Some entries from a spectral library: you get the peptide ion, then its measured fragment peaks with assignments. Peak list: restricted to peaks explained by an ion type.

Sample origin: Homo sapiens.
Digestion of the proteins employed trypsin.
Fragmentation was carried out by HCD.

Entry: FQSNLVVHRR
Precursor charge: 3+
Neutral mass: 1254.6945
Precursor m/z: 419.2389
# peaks
101.071 3 [imm Q]; 110.072 8 [imm H]; 112.087 3 [imm R-NH3]; 120.081 100 [imm F]; 175.119 15 [y1]; 202.082 3 [int(SN)]; 259.107 5 [b2-NH3]; 276.134 8 [b2]
284.176 2 [y4²⁺]; 315.167 2 [int(SNL)]; 413.565 2 [precursor-NH3³⁺]; 447.275 4 [y7²⁺]; 451.253 2 [y3-NH3]; 481.785 2 [y8-H2O²⁺]; 482.278 6 [y8-NH3²⁺]; 490.791 86 [y8²⁺]
545.814 5 [y9-H2O²⁺]; 546.308 41 [y9-NH3²⁺]; 550.321 2 [y4-NH3]; 554.820 30 [y9²⁺]
END
Match confidence: near certain, 99%

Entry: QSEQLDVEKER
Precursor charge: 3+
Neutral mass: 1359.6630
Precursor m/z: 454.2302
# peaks
175.120 46 [y1]; 198.088 19 [b2-H2O]; 199.072 19 [b2-NH3]; 201.124 16 [int(LD-CO)]; 229.119 17 [int(LD)]; 240.099 21 [int(EQ-H2O)]; 258.111 6 [int(EQ)]; 272.149 15 [y4-H2O²⁺]
304.163 25 [y2]; 327.131 12 [b3-H2O]; 328.114 8 [b3-NH3]; 330.689 42 [y5²⁺]; 345.141 8 [b3]; 388.203 31 [y6²⁺]; 432.259 72 [y3]; 444.746 24 [y7²⁺]
448.228 19 [precursor-H2O³⁺]; 499.769 17 [y8-H2O²⁺]; 500.263 38 [y8-NH3²⁺]; 543.291 21 [y4-H2O]; 561.302 100 [y4]; 564.293 12 [y9-H2O²⁺]; 568.275 15 [b5-H2O]; 660.371 53 [y5]
683.302 54 [b6-H2O]; 757.389 5 [y6-H2O]; 758.372 8 [y6-NH3]; 775.398 58 [y6]; 782.375 5 [b7-H2O]; 888.483 14 [y7]
END
Match confidence: near certain, 99%